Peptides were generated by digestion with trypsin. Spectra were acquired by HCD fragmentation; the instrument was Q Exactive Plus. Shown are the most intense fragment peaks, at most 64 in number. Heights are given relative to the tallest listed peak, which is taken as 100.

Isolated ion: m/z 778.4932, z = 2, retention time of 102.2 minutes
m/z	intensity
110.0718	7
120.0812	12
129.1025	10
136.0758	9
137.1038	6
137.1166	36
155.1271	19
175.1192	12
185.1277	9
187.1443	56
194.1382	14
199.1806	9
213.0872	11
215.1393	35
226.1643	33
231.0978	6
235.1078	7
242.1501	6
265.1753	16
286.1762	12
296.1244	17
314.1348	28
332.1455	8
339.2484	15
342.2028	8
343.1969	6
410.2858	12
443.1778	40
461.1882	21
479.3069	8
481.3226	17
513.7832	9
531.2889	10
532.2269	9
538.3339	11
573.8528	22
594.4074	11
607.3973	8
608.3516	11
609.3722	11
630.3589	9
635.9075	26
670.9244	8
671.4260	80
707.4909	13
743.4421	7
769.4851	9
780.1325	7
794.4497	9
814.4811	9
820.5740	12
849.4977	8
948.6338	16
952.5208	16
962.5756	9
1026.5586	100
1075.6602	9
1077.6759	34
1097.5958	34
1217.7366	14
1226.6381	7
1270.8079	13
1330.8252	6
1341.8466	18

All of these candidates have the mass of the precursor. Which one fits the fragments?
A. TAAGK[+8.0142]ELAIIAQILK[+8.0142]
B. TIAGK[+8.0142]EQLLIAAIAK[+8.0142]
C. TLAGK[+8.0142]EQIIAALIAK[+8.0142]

Which one? B, TIAGK[+8.0142]EQLLIAAIAK[+8.0142].

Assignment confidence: 99%
Matched peaks: 671.43 (y13++), 187.14 (a2+), 137.12 (y1-H2O+), 215.14 (b2+), 1077.68 (y10+), 226.16 (y2+), 635.91 (y12++), 573.85 (b11++), 155.13 (y1+), 1341.85 (y13+), 481.32 (y5+), 948.63 (y9+), 265.18 (internal-AGK[+8.0142]), 339.25 (y3+), 194.14 (internal-GK[+8.0142]), 1217.74 (b12+), 707.49 (y7+), 1270.81 (y12+), 410.29 (y4+), 820.57 (y8+), 286.18 (b3+), 608.35 (b6+), 609.37 (b12++), 538.33 (b10++), 594.41 (y6+), 185.13 (internal-IA), 962.58 (b9+), 769.49 (prec-H2O++), 1075.66 (b10+), 607.40 (y11++), 479.31 (b5+), 849.50 (b8+), 343.20 (b4+), 242.15 (internal-QL), 1330.83 (b13+)